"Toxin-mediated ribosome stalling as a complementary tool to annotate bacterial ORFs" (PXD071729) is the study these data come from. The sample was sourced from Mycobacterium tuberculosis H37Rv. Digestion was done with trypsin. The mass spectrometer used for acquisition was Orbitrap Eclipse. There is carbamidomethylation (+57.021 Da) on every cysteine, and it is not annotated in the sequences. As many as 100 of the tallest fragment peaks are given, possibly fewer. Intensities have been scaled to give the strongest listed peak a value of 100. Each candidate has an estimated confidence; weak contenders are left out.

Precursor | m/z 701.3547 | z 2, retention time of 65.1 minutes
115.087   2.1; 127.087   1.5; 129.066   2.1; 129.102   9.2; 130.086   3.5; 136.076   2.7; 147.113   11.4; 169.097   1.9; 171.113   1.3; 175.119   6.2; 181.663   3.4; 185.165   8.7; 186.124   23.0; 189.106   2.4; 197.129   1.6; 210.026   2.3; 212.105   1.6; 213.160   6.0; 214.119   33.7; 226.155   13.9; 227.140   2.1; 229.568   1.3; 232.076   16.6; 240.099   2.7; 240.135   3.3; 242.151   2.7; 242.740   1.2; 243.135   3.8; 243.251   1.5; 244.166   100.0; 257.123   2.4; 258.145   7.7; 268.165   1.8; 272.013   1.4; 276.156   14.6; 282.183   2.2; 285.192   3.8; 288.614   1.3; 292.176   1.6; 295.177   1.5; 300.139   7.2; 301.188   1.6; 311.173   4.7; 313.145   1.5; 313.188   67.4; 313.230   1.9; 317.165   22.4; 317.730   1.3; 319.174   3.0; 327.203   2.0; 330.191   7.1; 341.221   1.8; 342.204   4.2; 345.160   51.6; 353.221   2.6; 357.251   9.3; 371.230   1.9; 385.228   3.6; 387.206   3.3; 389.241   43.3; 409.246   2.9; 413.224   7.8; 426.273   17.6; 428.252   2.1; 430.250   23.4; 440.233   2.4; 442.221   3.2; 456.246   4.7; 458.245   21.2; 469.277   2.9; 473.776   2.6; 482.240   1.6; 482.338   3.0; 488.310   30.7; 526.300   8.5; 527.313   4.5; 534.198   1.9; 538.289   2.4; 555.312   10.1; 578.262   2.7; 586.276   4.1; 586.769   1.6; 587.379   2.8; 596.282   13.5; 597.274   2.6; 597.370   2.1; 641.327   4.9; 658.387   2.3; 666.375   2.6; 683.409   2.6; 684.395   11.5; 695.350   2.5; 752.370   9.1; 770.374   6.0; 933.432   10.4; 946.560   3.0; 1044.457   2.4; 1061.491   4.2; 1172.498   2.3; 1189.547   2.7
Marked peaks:
| m/z | ion |
|---|---|
| 129.10 | y1-H2O |
| 130.09 | y1-NH3 |
| 136.08 | imm Y |
| 147.11 | y1 |
| 185.17 | a2 |
| 213.16 | b2 |
| 226.16 | y2-H2O |
| 227.14 | y2-NH3 |
| 244.17 | y2 |
| 301.19 | y3 |
| 341.22 | b3 |
| 469.28 | b4 |
| 526.30 | y6 |
| 586.28 | y11-H2O^2+ |
| 586.77 | y11-NH3^2+ |
| 641.33 | y7 |
| 770.37 | y8 |
| 933.43 | b8 |
| 1044.46 | y10-NH3 |
| 1061.49 | y10 |
| 1189.55 | y11 |
Best match: VIQQYEDGPAGPK (99%)
PTMs: none; Elemental formula: C62H96N16O21; Theoretical neutral mass: 1400.6936 Da; Mass error: +0.9 ppm; Matched intensity: 26%; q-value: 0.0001; From protein: Bifunctional glutamine synthetase adenylyltransferase/adenylyl-removing enzyme (glnE, P9WN27); Location: 611-623; Residues the ladder does not order: V1-I2, P9-A10